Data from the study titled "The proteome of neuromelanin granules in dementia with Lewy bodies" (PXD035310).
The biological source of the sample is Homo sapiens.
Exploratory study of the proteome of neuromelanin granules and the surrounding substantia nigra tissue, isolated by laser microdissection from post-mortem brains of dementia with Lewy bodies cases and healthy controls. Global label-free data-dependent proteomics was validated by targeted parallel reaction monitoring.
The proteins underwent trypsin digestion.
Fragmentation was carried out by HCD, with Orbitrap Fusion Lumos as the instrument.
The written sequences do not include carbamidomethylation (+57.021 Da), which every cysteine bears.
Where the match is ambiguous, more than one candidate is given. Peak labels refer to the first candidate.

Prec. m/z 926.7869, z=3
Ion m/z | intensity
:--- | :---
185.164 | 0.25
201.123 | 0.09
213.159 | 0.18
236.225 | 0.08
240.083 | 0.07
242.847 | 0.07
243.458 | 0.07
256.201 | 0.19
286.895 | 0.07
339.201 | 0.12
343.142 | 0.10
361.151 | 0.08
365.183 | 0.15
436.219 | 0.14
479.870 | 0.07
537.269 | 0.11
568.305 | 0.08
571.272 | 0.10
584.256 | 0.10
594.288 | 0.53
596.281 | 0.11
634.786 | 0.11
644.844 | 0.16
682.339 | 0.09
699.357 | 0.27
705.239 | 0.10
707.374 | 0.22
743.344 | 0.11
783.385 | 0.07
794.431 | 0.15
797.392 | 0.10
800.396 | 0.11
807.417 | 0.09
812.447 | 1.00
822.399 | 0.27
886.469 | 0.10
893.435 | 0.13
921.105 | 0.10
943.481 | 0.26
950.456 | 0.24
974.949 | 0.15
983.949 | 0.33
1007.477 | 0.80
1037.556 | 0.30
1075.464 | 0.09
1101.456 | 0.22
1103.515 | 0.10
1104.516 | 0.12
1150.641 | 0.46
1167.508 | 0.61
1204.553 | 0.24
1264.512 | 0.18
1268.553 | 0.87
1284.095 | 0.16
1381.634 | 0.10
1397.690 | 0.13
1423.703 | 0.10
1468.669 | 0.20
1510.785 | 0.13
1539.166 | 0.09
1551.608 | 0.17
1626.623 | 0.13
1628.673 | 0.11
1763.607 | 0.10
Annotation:
a2: 185.16
y2-NH3: 201.12
b2: 213.16
internal-LPGA: 339.20
internal-ICS-H2O: 343.14
internal-ICS: 361.15
y3: 365.18
y4: 436.22
y5: 537.27
b5: 571.27
y12^2: 584.26
y6: 594.29
y13^2: 634.79
b6-NH3: 682.34
b6: 699.36
y7: 707.37
b7-H2O: 794.43
b7: 812.45
y8: 822.40
y9: 893.44
precursor-NH3^3: 921.11
y11-CH4SO: 943.48
y10: 950.46
y20-H2O^2: 974.95
y20^2: 983.95
y11: 1007.48
b10: 1037.56
y12-CH4SO: 1103.52
y12-CH4SO isotope: 1104.52
b11: 1150.64
y12: 1167.51
y13-CH4SO: 1204.55
y13: 1268.55
y14: 1381.63
b13: 1397.69
y15: 1468.67
b14: 1510.79
Top hit: VLEDNKLPGAICSLTCGGADIGTAM(ox)AK
Match confidence: secure
Modified residues: oxidation on M25 | Molecular formula: C115H196N32O41S3 | Theoretical neutral mass: 2777.3398 Da | Mass error: -0.3 ppm | Bond coverage: 19 of 26 | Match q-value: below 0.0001 | Protein match: Alpha-aminoadipic semialdehyde dehydrogenase (ALDH7A1, P49419) | Position in protein: 237-263 | Species: Homo sapiens | Residues whose order the peaks leave open: V1-L2, E3-N5, P8-A10, M25-K27